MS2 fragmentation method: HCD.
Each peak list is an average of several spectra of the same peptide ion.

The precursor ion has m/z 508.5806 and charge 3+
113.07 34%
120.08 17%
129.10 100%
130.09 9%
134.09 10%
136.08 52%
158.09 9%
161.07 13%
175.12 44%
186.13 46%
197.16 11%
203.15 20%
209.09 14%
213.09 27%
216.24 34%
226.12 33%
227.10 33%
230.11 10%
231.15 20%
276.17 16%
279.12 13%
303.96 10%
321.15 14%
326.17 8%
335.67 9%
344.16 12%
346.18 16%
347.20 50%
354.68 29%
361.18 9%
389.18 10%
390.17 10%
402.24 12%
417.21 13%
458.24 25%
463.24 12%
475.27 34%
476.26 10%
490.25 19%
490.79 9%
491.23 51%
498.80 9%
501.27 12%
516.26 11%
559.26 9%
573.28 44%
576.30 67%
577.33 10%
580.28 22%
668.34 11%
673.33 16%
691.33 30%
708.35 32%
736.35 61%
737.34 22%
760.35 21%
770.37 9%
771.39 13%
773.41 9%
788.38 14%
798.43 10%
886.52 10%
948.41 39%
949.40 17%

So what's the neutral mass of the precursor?
1522.720 Da, which is the difference m/z − 1.00728 multiplied by 3.

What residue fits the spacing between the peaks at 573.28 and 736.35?
Measured gap 163.07 versus residue mass 163.06: a match to tyrosine (Y).

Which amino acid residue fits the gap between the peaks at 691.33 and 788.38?
For a gap of 97.05, the match is proline (P), with residue mass 97.05.

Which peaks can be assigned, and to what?
y1 175.12; y2 276.17; y3 347.20; y4 475.27; y5 576.30; y6 691.33; y6++ 346.18; y7 788.38; y11++ 668.34; b4 458.24; b5 573.28; b6 736.35; b7++ 417.21; b8 948.41; y1-NH3 158.09; y6-H2O 673.33; y7-H2O 770.37; b10-H2O++ 580.28; a2 161.07; a6 708.35; int. PD 213.09; int. TQ 230.11; int. MLRD 516.26; imm. Y 136.08; b8 isotope 949.40

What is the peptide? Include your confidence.
GMLRDYPDTQATR, probability 99%

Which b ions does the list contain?
b4, b5, b6, b7 and b8.